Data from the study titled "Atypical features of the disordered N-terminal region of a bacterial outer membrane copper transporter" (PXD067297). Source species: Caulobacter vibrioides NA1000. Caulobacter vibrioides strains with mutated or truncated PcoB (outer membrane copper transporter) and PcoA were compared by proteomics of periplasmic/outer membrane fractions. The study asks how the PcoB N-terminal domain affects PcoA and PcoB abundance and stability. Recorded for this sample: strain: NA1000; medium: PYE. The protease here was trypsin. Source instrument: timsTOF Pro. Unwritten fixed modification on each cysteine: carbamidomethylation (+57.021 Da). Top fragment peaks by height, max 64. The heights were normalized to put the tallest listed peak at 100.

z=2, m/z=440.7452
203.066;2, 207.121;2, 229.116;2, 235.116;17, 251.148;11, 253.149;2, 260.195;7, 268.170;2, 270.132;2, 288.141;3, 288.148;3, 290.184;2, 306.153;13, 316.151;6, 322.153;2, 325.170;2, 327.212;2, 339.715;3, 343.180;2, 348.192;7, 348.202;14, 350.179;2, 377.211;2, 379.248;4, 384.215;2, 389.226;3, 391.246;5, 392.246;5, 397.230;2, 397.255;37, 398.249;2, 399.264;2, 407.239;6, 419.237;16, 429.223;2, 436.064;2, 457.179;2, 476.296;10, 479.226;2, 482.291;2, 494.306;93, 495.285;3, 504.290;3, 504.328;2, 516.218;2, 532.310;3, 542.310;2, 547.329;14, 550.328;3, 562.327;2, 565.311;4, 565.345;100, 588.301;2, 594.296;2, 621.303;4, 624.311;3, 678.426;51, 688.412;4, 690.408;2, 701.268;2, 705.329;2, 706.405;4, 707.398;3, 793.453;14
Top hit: SDIAPHLK, probability 99%
Modified residues: none | Matched intensity: 76% | Bond coverage: 6 of 7 | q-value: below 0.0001 | Taxon: Caulobacter vibrioides | Neutral mass: 879.476 Da | Cleavage: one end was not made by the enzyme
Peak annotations: 203.066 b2; 207.121 int. PH-CO; 229.116 int. DI; 235.116 int. PH; 251.148 int. HL; 260.195 y2; 306.153 int. APH; 316.151 b3; 339.715 y6^2; 348.202 int. PHL; 397.230 y7^2; 397.255 y3; 419.237 int. IAPH; 476.296 y4-H2O; 494.306 y4; 565.345 y5; 621.303 b6; 678.426 y6; 793.453 y7